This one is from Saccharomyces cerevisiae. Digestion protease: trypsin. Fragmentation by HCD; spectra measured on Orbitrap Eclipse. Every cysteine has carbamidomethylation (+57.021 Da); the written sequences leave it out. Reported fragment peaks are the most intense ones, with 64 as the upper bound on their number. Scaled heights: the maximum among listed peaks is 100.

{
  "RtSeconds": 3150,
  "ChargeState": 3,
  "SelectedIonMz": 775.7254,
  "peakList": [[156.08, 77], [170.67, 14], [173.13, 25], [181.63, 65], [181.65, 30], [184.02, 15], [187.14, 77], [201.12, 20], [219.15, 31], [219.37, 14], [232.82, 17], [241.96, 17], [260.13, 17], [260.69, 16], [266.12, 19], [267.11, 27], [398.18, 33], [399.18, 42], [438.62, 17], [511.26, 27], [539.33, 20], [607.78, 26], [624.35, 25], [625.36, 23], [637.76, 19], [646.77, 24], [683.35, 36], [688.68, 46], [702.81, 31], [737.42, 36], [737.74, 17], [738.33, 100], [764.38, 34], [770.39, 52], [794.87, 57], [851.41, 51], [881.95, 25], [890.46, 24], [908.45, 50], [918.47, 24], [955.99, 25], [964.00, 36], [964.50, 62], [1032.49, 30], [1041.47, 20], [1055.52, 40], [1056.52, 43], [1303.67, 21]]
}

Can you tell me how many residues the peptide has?
It contains 19 residues.

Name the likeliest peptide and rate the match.
FNHFTEERDDIAILLINQH
ID confidence: 0.99

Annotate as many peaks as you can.
156.08  y1
398.18  y3
511.26  y4
624.35  y5
737.42  y6
890.46  y15++
964.00  y16++
688.68  y17+++
399.18  b3
702.81  b11++
738.33  b12++
794.87  b13++
851.41  b14++
964.50  b16++
266.12  y2-H2O
267.11  y2-NH3
881.95  y15-NH3++
637.76  b10-NH3++
955.99  b16-NH3++